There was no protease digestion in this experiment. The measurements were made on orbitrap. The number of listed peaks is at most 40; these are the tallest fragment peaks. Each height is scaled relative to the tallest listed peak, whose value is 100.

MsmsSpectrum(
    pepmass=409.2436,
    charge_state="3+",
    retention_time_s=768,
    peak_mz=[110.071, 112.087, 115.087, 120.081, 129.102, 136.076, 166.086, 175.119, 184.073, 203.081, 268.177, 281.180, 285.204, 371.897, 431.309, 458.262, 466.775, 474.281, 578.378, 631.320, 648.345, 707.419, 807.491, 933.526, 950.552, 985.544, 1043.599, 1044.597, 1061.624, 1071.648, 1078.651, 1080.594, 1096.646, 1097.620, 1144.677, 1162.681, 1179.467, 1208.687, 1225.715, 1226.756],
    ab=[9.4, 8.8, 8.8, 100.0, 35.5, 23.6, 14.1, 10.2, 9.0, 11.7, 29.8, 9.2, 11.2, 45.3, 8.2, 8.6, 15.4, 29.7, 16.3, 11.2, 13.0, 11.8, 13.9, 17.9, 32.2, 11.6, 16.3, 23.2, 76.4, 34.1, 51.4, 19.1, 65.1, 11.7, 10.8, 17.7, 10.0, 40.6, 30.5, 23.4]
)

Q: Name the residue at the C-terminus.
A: Phenylalanine, i.e. F.

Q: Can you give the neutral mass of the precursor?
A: From (m/z − 1.00728) × 3 we get 1224.709 Da.

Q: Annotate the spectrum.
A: 166.086 is y1 | 578.378 is y4 | 707.419 is y5 | 1097.620 is y8 | 285.204 is b2 | 648.345 is b5 | 466.775 is b7++ | 281.180 is y4-NH3++ | 1080.594 is y8-NH3 | 268.177 is b2-NH3 | 631.320 is b5-NH3 | 458.262 is b7-NH3++ | 1225.715 is precursor | 112.087 is imm. R-NH3 | 120.081 is imm. F | 136.076 is imm. Y

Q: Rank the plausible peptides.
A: KRYAEKRKF
How sure: confident, 99%

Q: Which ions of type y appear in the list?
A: y1, y4, y5 and y8.

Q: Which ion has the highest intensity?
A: What appears at m/z 120.081 is imm. F, namely the immonium ion of phenylalanine.

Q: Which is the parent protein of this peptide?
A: Pre-mRNA-processing-splicing factor 8 (PRPF8, Q6P2Q9), residues 43 to 51.

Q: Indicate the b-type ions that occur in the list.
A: b2, b5 and b7.